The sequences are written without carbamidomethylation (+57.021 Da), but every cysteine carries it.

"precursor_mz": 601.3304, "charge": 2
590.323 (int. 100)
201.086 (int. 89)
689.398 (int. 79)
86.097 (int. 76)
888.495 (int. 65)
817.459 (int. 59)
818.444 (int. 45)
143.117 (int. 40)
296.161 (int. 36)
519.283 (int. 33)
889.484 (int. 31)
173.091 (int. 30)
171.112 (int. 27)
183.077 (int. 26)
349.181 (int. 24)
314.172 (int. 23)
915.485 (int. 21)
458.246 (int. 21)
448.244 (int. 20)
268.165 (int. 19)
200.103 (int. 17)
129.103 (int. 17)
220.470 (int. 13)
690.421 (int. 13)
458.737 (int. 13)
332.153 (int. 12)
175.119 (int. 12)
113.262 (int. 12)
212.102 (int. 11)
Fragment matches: 86.097 immonium L/I | 143.117 internal VA-CO | 171.112 internal VA | 173.091 a2 | 175.119 y1 | 183.077 b2-H2O | 200.103 internal AQ | 201.086 b2 | 296.161 b3-H2O | 314.172 b3 | 332.153 y3-NH3 | 349.181 y3 | 448.244 y4 | 519.283 y5 | 590.323 y6 | 689.398 y7 | 817.459 y8 | 888.495 y9
What it could be:
1. EAIAQVAAVSSR	almost certain
PTMs: none
Molecular formula: C50H88N16O18
Theoretical neutral mass: 1200.6463 Da
Mass error: -0.0 ppm
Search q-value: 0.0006
Protein match: Chaperonin GroEL (groEL, P0A335)
Precursor neutral mass: 1200.646 Da

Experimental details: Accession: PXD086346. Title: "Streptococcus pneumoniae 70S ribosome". The material is from Streptococcus pneumoniae TIGR4. Sample details: strain: TIGR4; material: purified 70S ribosome; genotype: wild type; extract: in-gel trypsin digest, three gel slices. Cleaved with trypsin. The mass spectrometer was Q Exactive HF.